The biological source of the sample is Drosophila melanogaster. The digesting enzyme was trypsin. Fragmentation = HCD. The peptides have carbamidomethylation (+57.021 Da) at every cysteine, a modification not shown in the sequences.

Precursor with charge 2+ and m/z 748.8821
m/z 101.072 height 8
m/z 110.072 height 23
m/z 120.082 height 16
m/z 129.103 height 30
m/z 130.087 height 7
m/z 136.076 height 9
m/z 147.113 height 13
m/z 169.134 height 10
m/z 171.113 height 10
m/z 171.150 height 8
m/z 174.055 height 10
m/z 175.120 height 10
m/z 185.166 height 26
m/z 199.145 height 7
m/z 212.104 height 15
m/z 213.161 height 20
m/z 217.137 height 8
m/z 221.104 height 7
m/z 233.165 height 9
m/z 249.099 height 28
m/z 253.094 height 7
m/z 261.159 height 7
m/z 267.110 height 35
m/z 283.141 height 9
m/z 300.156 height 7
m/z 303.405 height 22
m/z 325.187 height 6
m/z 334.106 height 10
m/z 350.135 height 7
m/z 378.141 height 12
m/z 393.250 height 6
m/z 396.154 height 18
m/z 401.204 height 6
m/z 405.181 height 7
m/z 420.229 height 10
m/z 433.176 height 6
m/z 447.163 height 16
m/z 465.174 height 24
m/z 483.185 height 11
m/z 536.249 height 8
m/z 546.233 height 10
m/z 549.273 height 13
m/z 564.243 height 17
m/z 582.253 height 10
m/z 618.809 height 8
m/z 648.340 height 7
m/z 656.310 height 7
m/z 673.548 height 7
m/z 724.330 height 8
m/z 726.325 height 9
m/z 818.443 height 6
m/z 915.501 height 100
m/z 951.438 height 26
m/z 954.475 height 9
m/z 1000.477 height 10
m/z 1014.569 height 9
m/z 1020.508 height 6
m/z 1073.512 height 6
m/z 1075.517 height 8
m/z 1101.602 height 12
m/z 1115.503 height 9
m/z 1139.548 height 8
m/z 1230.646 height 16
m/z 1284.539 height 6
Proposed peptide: EHESVPGIVECLK
Conf.: 0.90
Modifications: only the fixed ones | Formula: C64H105N17O22S | Calculated mass: 1495.7341 Da | Precursor error: +10.4 ppm | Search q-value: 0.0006 | Protein: Isocitric dehydrogenase subunit beta (Idh3b, Q9VD58) | Species: Drosophila melanogaster | Precursor neutral mass: 1495.750 Da | Termini: one end was not made by the enzyme | Residues whose order the peaks leave open: E1-H2, G7-I8, C11-L12
Explained peaks: 147.113 y1 +K; 420.229 y3 +CL; 549.273 y4 +E; 648.340 y5 +V; 818.443 y7 +GI; 915.501 y8 +P; 1014.569 y9 +V; 1101.602 y10 +S; 1230.646 y11 +E; 267.110 b2 +EH; 396.154 b3 +E; 483.185 b4 +S; 582.253 b5 +V; 129.103 y1-H2O; 130.087 y1-NH3; 249.099 b2-H2O; 378.141 b3-H2O; 465.174 b4-H2O; 564.243 b5-H2O; 171.113 int(GI); 185.166 int(IV-CO); 213.161 int(IV); 656.310 int(PGIVEC); 110.072 imm H